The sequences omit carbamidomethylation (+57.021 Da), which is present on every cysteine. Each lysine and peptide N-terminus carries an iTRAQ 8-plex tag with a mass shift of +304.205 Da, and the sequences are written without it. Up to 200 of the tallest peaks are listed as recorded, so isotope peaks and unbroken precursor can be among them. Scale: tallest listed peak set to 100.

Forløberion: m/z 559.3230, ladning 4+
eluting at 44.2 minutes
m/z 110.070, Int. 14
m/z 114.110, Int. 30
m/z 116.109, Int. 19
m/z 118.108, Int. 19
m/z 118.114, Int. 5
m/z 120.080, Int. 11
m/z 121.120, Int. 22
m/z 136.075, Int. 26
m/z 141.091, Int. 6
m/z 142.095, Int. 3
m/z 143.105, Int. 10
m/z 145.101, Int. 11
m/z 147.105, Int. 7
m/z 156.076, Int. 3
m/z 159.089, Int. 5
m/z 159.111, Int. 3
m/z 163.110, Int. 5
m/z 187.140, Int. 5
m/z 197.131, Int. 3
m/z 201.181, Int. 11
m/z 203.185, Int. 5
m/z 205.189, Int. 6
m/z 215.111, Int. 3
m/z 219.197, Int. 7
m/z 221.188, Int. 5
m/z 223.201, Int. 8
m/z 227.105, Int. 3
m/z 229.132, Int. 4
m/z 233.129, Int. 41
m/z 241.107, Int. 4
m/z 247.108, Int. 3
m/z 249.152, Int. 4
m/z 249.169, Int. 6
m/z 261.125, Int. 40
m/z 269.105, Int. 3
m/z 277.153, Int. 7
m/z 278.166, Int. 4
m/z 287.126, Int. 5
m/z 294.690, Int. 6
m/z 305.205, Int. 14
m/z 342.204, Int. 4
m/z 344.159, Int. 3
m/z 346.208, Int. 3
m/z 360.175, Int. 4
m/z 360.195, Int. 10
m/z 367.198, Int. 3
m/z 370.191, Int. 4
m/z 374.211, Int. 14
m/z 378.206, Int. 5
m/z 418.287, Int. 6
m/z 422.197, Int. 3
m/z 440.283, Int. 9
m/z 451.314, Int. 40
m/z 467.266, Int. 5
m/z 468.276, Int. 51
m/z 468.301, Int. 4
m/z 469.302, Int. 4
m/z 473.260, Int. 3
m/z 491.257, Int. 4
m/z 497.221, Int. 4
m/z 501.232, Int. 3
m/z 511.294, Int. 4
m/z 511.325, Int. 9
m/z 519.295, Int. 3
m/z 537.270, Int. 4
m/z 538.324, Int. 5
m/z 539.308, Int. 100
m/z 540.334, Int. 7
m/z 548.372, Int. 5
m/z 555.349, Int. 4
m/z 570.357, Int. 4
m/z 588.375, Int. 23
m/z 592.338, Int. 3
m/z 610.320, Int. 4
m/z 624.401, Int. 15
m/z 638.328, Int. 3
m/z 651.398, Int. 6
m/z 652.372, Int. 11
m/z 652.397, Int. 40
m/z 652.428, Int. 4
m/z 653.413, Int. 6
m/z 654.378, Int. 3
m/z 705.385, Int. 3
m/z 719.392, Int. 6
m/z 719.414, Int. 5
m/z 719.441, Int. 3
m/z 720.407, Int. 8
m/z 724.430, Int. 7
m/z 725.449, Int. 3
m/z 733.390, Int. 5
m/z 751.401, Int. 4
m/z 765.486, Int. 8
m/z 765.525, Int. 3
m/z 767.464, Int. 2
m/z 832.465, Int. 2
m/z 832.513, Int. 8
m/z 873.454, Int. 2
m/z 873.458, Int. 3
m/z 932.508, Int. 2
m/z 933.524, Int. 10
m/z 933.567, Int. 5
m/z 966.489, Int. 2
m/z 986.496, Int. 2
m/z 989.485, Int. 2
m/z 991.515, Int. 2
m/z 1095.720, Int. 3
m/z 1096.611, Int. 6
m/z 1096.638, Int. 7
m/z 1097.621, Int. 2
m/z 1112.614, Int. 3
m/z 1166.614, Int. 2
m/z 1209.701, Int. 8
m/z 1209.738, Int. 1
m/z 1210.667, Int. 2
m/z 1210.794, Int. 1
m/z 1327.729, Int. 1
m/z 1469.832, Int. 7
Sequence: YALLPYLYTLMHK
Match probability: 99%
Chemical formula: C94[13C]14H168N22[15N]2O24S
Precursor error: -7.4 ppm
Bonds covered: 11 of 12
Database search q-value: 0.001
Source protein: P-type domain-containing protein (F8, A0ABI7Z2Y0)
Protein positions: 935-947
Order taken from the database: P5-Y6
Matched peaks: 110.070 = immonium H, 114.110 = reporter ion, 116.109 = reporter ion, 118.108 = reporter ion, 118.114 = reporter ion, 121.120 = reporter ion, 136.075 = immonium Y, 233.129 = int(PY-CO), 261.125 = int(PY), 269.105 = int(MH), 277.153 = int(YL), 294.690 = y2^2, 374.211 = int(LPY), 440.283 = a1, 451.314 = y1, 468.276 = b1, 511.325 = a2, 537.270 = int(PYLY), 539.308 = b2, 588.375 = y2, 624.401 = a3, 652.397 = b3, 719.414 = y3, 751.401 = int(PYLYTL), 765.486 = b4, 832.513 = y4, 933.567 = y5, 1096.611 = y6, 1097.621 = y6 iso1, 1209.701 = y7, 1469.832 = y9

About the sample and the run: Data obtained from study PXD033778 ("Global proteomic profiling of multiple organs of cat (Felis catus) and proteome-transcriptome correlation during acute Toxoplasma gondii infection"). The sample was taken from Felis catus. Sample conditions: time: 7 days post-infection. Digestion: trypsin. The instrument in this experiment was TripleTOF 5600.